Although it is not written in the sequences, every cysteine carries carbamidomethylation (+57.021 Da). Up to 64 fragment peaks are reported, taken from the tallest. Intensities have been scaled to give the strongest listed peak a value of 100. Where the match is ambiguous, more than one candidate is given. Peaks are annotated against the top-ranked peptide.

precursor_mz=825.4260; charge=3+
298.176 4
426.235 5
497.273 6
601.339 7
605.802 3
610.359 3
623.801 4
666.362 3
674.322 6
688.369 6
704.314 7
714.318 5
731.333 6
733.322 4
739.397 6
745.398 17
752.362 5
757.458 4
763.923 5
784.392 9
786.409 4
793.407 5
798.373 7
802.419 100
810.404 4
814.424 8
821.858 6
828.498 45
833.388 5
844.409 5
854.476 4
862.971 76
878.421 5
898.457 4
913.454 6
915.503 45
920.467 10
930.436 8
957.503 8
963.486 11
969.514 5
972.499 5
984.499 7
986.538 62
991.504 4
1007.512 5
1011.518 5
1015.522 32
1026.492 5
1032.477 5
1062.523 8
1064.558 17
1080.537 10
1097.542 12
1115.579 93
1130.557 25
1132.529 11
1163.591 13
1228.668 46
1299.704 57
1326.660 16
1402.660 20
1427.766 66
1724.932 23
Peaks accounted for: 298.176 -> b(3)-H2O; 426.235 -> int. PTVQ; 497.273 -> int. PTVQA; 601.339 -> y(6); 610.359 -> int. PTVQAI; 688.369 -> y(7); 745.398 -> y(8); 763.923 -> y(16)²⁺; 802.419 -> y(9); 862.971 -> y(18)²⁺; 915.503 -> y(10); 963.486 -> y(19)-NH3²⁺; 969.514 -> y(11)-NH3; 986.538 -> y(11); 1015.522 -> y(20)²⁺; 1115.579 -> y(12); 1130.557 -> y(22)²⁺; 1228.668 -> y(13); 1299.704 -> y(14); 1427.766 -> y(15); 1724.932 -> y(18)
Ranking:
#1 ITTESW[Dioxidation]PTVQAIEALGGSGGRPSK: highly likely, 90%
Monoisotopic mass: 2473.2449 Da
Precursor error: +4.6 ppm
Matched intensity: 67%
Organism: Toxoplasma gondii
Residues the ladder does not order: I1-T2, T3-E4, S5-W6, P7-T8, G19-K24

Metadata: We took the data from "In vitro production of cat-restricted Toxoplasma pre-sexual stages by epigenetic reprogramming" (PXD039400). Organisms in this study: Homo sapiens and Toxoplasma gondii RH. Recorded for this sample: strain: RH AP2XII-1 mAID / AP2XI-2 mAID; material: infected human foreskin fibroblast cells; genotype: AP2XII-1 and AP2XI-2 conditional double knockdown (auxin-inducible degron); treatment: indole-3-acetic acid (AP2 depletion); time: 48 h; medium: DMEM with 10% fetal bovine serum. Proteolysis: trypsin. Instrument used: Q Exactive HF.